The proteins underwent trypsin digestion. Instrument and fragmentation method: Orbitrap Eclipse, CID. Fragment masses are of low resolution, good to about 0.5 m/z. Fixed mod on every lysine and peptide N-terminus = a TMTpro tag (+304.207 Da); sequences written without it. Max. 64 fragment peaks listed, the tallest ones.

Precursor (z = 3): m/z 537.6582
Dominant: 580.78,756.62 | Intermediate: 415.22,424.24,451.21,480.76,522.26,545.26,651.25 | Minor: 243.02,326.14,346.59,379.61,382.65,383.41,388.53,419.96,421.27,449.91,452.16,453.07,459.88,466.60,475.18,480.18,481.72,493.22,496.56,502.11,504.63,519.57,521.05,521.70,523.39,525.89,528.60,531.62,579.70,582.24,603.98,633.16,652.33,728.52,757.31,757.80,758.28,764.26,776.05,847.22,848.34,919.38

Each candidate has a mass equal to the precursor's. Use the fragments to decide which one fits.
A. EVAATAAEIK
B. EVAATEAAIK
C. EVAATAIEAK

Best fit: C
The b and y ion matches total 7 for A, 4 for B and 10 for C.

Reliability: confident, 99%
Fragment annotation: y1 (451.21), y2 (522.26), y3 (651.25), y4 (764.26), y4++ (382.65), y7++ (504.63), b5++ (388.53), b6 (847.22), b6++ (424.24), b7++ (480.76), b8++ (545.26), b9++ (580.78), b6-H2O++ (415.22), y1 iso1 (452.16), y2 iso1 (523.39), y3 iso1 (652.33), b6 iso1 (848.34)